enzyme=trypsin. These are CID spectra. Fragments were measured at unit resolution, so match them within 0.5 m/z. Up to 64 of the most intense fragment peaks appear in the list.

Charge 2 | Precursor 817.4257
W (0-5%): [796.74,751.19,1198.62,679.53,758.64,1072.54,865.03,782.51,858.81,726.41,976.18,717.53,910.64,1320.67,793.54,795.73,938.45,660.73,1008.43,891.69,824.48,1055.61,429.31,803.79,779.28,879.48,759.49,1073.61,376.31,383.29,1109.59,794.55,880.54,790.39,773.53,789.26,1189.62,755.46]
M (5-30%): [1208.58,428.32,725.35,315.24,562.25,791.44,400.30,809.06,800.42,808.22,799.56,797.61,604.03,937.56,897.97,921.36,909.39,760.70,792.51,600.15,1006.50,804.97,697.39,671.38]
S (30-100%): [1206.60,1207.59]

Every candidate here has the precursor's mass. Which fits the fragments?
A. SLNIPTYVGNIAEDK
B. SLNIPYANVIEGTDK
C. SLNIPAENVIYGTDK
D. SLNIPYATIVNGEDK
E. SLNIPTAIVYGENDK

Answer: E, SLNIPTAIVYGENDK.

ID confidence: 0.99
Fragment assignments: 376.31 y3; 562.25 y5; 725.35 y6; 824.48 y7; 937.56 y8; 1008.43 y9; 1109.59 y10; 1206.60 y11; 717.53 y13++; 315.24 b3; 428.32 b4; 697.39 b7; 1072.54 b10; 1189.62 y11-NH3; 1055.61 b10-NH3; 400.30 a4; 782.51 a8; 808.22 precursor-H2O++; 429.31 b4 M+1; 726.41 y6 M+1; 938.45 y8 M+1; 1073.61 b10 M+1; 1207.59 y11 M+1